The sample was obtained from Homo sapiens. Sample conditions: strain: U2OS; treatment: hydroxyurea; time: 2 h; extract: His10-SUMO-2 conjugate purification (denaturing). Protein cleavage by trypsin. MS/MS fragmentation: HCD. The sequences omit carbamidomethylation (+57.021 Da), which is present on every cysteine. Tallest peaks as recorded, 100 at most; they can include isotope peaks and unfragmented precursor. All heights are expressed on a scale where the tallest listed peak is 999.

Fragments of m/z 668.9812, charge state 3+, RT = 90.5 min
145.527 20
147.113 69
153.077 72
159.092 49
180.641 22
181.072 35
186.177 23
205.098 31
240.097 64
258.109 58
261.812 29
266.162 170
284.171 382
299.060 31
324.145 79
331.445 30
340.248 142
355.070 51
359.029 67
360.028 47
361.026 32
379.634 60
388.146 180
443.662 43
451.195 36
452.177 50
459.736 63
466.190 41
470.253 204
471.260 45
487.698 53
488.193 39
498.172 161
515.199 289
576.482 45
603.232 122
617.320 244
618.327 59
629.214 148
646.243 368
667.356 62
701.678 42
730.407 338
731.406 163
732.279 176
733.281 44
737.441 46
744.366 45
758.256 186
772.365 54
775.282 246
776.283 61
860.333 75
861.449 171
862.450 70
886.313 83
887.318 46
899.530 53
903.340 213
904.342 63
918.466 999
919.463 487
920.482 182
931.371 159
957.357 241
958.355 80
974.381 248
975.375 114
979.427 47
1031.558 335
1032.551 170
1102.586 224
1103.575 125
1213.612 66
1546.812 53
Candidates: {"[+43.0058]-HGYNMEQALGMLFWHK": "99%"}
Formula: C91H129N25O23S2; Calculated mass: 2003.9135 Da; Intensity explained: 76%; Protein match: REST corepressor 1 (RCOR1, Q9UKL0); Organism: Homo sapiens; Observed mass: 2003.922 Da; Stretches of unproven order: G2-N4
Assigned peaks: y1 at 147.11 | y2 at 284.17 | y3 at 470.25 | y4 at 617.32 | y5 at 730.41 | y6 at 861.45 | y7 at 918.47 | y7^2 at 459.74 | y8 at 1031.56 | y9 at 1102.59 | b1 at 181.07 | b4 at 515.20 | b4^2 at 258.11 | b5 at 646.24 | b6 at 775.28 | b6^2 at 388.15 | b7 at 903.34 | b7^2 at 452.18 | b8 at 974.38 | b8^2 at 487.70 | y2-H2O at 266.16 | y10-NH3 at 1213.61 | b4-NH3 at 498.17 | b5-NH3 at 629.21 | b6-NH3 at 758.26 | b6-NH3^2 at 379.63 | b7-NH3 at 886.31 | b7-NH3^2 at 443.66 | b8-NH3 at 957.36 | a1 at 153.08 | WH internal at 324.15 | imm(W) at 159.09 | y3 iso1 at 471.26 | y4 iso1 at 618.33 | y5 iso1 at 731.41 | b6 iso1 at 776.28 | y6 iso1 at 862.45 | b7-NH3 iso1 at 887.32 | b7 iso1 at 904.34 | y7 iso1 at 919.46 | b8-NH3 iso1 at 958.36